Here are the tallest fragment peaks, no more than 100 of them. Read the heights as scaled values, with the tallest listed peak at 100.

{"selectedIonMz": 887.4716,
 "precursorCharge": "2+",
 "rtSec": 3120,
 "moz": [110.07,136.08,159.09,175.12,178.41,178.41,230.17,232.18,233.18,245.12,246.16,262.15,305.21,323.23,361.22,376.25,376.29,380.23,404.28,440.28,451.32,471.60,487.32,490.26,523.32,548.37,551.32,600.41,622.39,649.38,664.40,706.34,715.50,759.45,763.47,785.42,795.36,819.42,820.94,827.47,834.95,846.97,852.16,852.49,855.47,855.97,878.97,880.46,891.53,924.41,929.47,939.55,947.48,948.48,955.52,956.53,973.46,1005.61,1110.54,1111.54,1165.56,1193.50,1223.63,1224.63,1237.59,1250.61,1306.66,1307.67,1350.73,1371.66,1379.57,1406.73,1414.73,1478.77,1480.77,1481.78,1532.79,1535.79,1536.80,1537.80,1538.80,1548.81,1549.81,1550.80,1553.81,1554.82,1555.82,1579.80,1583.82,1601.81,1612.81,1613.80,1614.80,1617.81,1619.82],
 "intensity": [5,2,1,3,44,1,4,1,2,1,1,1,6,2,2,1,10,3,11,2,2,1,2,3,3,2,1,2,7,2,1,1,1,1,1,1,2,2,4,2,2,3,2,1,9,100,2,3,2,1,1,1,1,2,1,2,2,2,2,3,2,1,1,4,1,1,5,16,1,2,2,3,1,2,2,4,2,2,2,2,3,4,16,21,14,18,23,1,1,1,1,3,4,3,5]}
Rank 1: (+304.21)-VM(+15.99)LYQISEEVSR 90%
Molecular formula: C71[13C]7H129N17[15N]2O25S; From protein: Caspase-8 (CASP8, Q14790); Location: 103-114; Species: Homo sapiens; Precursor neutral mass: 1772.929 Da
Fragment assignments:
m/z 136.08: imm Y
m/z 175.12: y1
m/z 245.12: y2-NH3
m/z 262.15: y2
m/z 305.21: cleaved tag
m/z 361.22: y3
m/z 376.29: a1
m/z 404.28: b1
m/z 487.32: b2-CH4SO
m/z 490.26: y4
m/z 523.32: a2
m/z 551.32: b2
m/z 600.41: b3-CH4SO
m/z 664.40: b3
m/z 706.34: y6
m/z 763.47: b4-CH4SO
m/z 819.42: y7
m/z 827.47: b4
m/z 855.47: precursor-CH4SO^2
m/z 878.97: precursor-NH3^2
m/z 891.53: b5-CH4SO
m/z 929.47: y8-H2O
m/z 947.48: y8
m/z 955.52: b5
m/z 1110.54: y9
m/z 1223.63: y10
m/z 1306.66: y11-CH4SO

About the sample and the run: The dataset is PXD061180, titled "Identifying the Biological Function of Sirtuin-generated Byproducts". Sample origin: Homo sapiens. Conditions of this sample: strain: HCT116; material: cell lysate; extract: soluble fraction after 48-58 °C heat gradient; multiplexed treatments: water control, O-acetyl-ADP-ribose, ADP-ribose, nicotinamide, NAD, AMP (1 mM each). Proteins were subjected to digestion with trypsin. The spectra come from Orbitrap Fusion Lumos, and fragmentation was by HCD.